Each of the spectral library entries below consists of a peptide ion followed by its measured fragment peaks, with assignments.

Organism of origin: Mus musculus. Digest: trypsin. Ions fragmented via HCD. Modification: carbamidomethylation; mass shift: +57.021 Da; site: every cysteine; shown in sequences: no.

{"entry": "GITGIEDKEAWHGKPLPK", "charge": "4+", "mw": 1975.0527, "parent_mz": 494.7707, "mz": [143.118, 244.165, 602.656, 145.097, 767.904, 147.113, 623.315, 676.381, 171.113, 541.776, 639.419, 227.102, 759.371, 655.834, 733.398, 945.488, 568.973, 485.241, 703.381, 226.155, 175.119, 429.728, 136.076, 691.349, 218.149, 173.092, 874.451, 312.119, 485.762, 758.351, 454.299, 606.301, 758.904, 388.744, 596.652, 677.372, 781.895, 629.315, 159.076, 746.430, 549.966, 597.302, 284.123, 803.414, 171.149, 723.376, 366.175, 776.478, 852.950, 722.378, 437.212, 844.416, 642.322, 267.109, 272.160, 255.097, 476.236, 331.234, 579.317, 201.123, 645.868, 545.271, 387.198, 159.092, 536.280, 767.403, 500.266, 258.144, 243.134, 215.138, 867.344, 444.319, 242.150, 773.383, 875.444, 1030.477, 240.134, 371.230, 1291.633, 1163.631, 824.439, 544.619, 533.319, 422.242, 980.429, 839.427, 1082.538, 747.421, 630.307, 611.302, 462.311, 684.323, 938.374, 517.797, 578.293, 508.289, 276.102, 200.139, 547.273, 676.829], "intensity": [999, 357, 354, 324, 268, 235, 207, 194, 188, 179, 179, 161, 159, 158, 150, 142, 137, 136, 130, 129, 125, 120, 117, 116, 114, 112, 111, 110, 103, 101, 99, 98, 92, 85, 83, 83, 79, 76, 75, 75, 74, 74, 74, 73, 72, 70, 69, 69, 68, 65, 64, 64, 63, 60, 59, 58, 58, 57, 57, 56, 55, 53, 52, 51, 50, 49, 49, 49, 47, 45, 45, 45, 44, 43, 43, 42, 42, 41, 41, 40, 39, 39, 39, 39, 39, 39, 39, 38, 38, 38, 37, 37, 36, 36, 36, 35, 35, 34, 34, 34], "ann": ["a2", "y2", "y16^3", "", "y13^2", "y1", "", "", "b2", "", "y6", "", "", "", "", "", "y15^3", "", "y12^2", "y2-H2O", "", "", "", "", "", "", "", "", "", "", "y4", "", "y13-H2O^2", "y7^2", "", "", "", "", "", "", "y14^3", "", "", "", "", "", "", "y7", "y15^2", "", "", "", "", "", "b3", "", "", "", "", "", "y11^2", "", "", "W immonium", "", "", "", "", "", "", "", "", "", "", "", "", "", "", "", "", "y14^2", "", "", "", "", "", "", "", "", "", "", "", "", "", "", "", "", "", "", ""]}
Probability: 99%

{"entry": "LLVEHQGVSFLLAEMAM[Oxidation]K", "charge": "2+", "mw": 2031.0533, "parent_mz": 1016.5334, "mz": [984.533, 720.404, 1092.579, 227.175, 1248.669, 592.347, 1223.675, 1312.667, 365.184, 294.149, 1423.710, 876.500, 175.119, 1250.683, 1007.511, 147.112, 1150.556, 1156.578, 564.355, 496.223, 789.401, 1336.748, 831.456, 998.536, 1536.843, 979.492, 1137.613, 201.123, 1376.692, 1149.543, 344.196, 216.116, 696.315, 1407.773, 865.505, 978.497, 809.391, 231.114, 199.181, 502.301, 757.399, 249.124, 976.505, 935.502, 1193.632, 218.151, 625.277, 1440.715, 432.232, 1322.664, 1462.848, 1217.598, 632.310, 999.506, 953.478, 1349.758, 777.422, 266.125, 1192.623, 915.488, 914.496, 903.449, 1377.713, 550.282, 302.814, 973.478, 1110.577, 1122.561, 768.926, 1670.784, 1204.591, 301.189, 1606.793, 871.451, 858.475, 267.109, 1422.711, 1359.708, 1358.711, 1328.623, 1216.601, 230.150, 745.397, 1579.799, 1314.660, 1519.776, 1076.563, 975.517, 561.275, 229.119, 1082.582, 851.432, 1069.538, 1128.618, 1321.667, 1258.673, 1307.648, 221.129, 910.976, 1583.753], "intensity": [999, 587, 484, 428, 424, 396, 390, 360, 358, 340, 338, 335, 331, 321, 318, 313, 312, 307, 303, 302, 300, 290, 285, 283, 281, 269, 265, 260, 260, 257, 256, 254, 254, 249, 249, 249, 235, 234, 233, 230, 225, 225, 224, 216, 216, 215, 211, 206, 204, 202, 201, 198, 198, 194, 194, 189, 185, 184, 184, 183, 181, 180, 179, 176, 175, 175, 173, 171, 169, 167, 165, 163, 160, 156, 152, 152, 150, 146, 140, 139, 139, 138, 138, 137, 134, 133, 132, 132, 131, 131, 130, 130, 130, 130, 130, 129, 127, 126, 125, 125], "ann": ["precursor-CH4SO^2", "b6", "b10-H2O", "b2", "y12-CH4SO", "b5", "b11", "y12", "y3", "y2", "y13-NH3", "b8", "", "", "precursor-H2O^2", "y1", "", "y10", "", "y4", "y14^2", "b12", "", "", "b14", "", "", "", "", "", "", "", "y6", "b13", "", "", "y7", "", "a2", "", "y14-CH4SO^2", "", "", "", "", "", "y5", "y13", "", "", "", "", "y6-CH4SO", "", "", "", "b7", "", "", "", "", "y16^2", "", "", "", "", "b10", "", "b14^2", "", "", "y3-CH4SO", "", "y16-CH4SO^2", "b8-H2O", "", "y13-H2O", "", "", "", "", "y2-CH4SO", "", "", "", "", "", "", "", "", "", "", "y9", "", "", "", "", "", "", ""]}
Probability: 99%